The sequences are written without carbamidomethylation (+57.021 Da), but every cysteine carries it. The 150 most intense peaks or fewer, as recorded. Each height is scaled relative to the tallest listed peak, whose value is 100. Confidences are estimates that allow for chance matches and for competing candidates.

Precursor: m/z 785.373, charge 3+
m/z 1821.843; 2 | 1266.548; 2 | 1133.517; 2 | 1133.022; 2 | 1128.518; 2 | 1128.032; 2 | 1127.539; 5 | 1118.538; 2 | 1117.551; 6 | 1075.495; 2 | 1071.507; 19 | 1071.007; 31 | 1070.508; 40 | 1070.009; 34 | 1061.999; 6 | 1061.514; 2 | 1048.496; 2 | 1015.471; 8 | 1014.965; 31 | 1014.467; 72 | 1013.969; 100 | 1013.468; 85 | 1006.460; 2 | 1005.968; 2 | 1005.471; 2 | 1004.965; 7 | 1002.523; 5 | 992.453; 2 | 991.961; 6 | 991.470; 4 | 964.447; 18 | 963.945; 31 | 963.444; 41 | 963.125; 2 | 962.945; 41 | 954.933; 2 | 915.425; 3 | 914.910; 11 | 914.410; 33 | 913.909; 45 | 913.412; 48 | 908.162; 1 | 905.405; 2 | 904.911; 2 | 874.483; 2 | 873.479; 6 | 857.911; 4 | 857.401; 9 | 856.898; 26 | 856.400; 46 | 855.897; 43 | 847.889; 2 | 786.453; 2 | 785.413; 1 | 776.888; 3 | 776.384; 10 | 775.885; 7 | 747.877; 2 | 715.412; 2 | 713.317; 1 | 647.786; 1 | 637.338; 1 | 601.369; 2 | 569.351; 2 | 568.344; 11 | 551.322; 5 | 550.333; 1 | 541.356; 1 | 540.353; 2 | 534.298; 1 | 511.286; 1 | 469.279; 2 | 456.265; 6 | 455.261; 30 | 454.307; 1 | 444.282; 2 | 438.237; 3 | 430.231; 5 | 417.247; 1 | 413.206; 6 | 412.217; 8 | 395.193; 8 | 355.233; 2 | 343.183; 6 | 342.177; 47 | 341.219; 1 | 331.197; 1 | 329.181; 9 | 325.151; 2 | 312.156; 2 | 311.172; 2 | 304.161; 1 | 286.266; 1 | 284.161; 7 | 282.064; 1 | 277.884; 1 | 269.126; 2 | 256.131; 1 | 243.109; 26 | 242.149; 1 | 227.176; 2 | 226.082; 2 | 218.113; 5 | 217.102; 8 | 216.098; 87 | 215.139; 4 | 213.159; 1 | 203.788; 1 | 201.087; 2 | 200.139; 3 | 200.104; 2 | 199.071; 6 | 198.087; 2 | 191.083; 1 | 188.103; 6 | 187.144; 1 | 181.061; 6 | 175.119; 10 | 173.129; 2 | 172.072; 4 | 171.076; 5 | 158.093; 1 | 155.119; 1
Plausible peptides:
- TNITVDCGGYRDESANALIER, probability 0.99
PTMs: only the fixed ones
Explained intensity: 78%
Bond coverage: 15 of 20
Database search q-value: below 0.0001
Explained peaks: y1-NH3 = 158.093; y1 = 175.119; IT-CO internal = 187.144; a2 = 188.103; b2-H2O = 198.087; b2-NH3 = 199.071; IT internal = 215.139; b2 = 216.098; b2 M+1 = 217.102; LI internal = 227.176; y2 = 304.161; b3-H2O = 311.172; b3-NH3 = 312.156; b3 = 329.181; b4-H2O = 412.217; b4-NH3 = 413.206; y3 = 417.247; b4 = 430.231; b5-H2O = 511.286; y5 = 601.369; y11++ = 637.338; y6 = 715.412; y14++ = 775.885; y14++ M+1 = 776.384; y14++ M+2 = 776.888; y15++ = 855.897; y15++ M+1 = 856.400; y15++ M+2 = 856.898; y15++ M+3 = 857.401; y8 = 873.479; y8 M+1 = 874.483; y16++ = 913.412; y16++ M+1 = 913.909; y16++ M+2 = 914.410; y16++ M+3 = 914.910; y17++ = 962.945; y17++ M+1 = 963.444; y17++ M+2 = 963.945; y17++ M+3 = 964.447; y9 = 1002.523; y18-NH3++ = 1004.965; y18-NH3++ M+1 = 1005.471; y18-NH3++ M+2 = 1005.968; y18++ = 1013.468; y18++ M+1 = 1013.969; y18++ M+2 = 1014.467; y18++ M+3 = 1014.965; y19++ = 1070.009; y19++ M+1 = 1070.508; y19++ M+2 = 1071.007; y19++ M+3 = 1071.507; y10 = 1117.551

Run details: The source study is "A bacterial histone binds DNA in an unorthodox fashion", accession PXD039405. Experimental condition: organism: Bdellovibrio bacteriovorus; material: cells; extract: whole cell extract; method: Q Exactive, HCD, 120 min gradient. Proteins were subjected to digestion with trypsin. Fragmentation type: HCD.